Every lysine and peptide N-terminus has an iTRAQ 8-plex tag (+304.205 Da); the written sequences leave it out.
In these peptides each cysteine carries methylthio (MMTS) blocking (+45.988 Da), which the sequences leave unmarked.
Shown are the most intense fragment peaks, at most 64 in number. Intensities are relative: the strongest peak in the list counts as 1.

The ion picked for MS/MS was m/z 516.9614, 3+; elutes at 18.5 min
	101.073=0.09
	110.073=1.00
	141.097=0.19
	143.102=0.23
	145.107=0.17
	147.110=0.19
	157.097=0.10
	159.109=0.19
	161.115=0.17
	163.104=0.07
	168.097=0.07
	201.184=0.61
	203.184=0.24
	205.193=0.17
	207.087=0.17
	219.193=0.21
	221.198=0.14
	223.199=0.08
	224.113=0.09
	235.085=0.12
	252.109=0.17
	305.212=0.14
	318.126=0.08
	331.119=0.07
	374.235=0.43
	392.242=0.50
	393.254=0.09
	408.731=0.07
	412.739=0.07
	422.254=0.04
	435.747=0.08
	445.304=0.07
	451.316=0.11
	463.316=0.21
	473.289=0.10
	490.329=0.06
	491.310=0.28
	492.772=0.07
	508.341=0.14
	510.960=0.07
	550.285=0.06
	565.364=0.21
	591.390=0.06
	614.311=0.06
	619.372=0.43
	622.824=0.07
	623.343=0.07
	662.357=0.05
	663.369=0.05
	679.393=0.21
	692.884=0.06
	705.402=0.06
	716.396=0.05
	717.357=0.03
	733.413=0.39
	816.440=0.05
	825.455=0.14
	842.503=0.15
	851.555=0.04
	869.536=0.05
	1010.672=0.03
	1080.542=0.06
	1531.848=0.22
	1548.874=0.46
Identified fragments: 451.316 = y1 +K, 565.364 = y2 +N, 679.393 = y3 +N, 408.731 = y4++ +H, 392.242 = b1 +S, 491.310 = b2 +V, 619.372 = b3 +Q, 733.413 = b4 +N, 435.747 = b5++ +H, 716.396 = b4-NH3, 1080.542 = b7-H2O, 463.316 = a2, 510.960 = prec-H2O+++, 110.073 = immonium H, 305.212 = whole tag
Leading candidate: SVQNHNNK
Match confidence: 99%
Other contenders: none
Modified residues: only the fixed ones
Elemental formula: C51[13C]14H109N21[15N]2O20
Monoisotopic mass: 1547.8630 Da
Precursor mass error: -0.4 ppm
Intensity explained: 37%
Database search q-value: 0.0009
Organism: Homo sapiens
Neutral mass: 1547.862 Da
Stretches of unproven order: none

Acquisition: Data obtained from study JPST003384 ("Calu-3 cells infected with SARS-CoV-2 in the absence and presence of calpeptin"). The sample was sourced from Homo sapiens. Sample details: strain: Calu-3; material: cells. Protease used: trypsin. Spectrometer: TripleTOF 5600.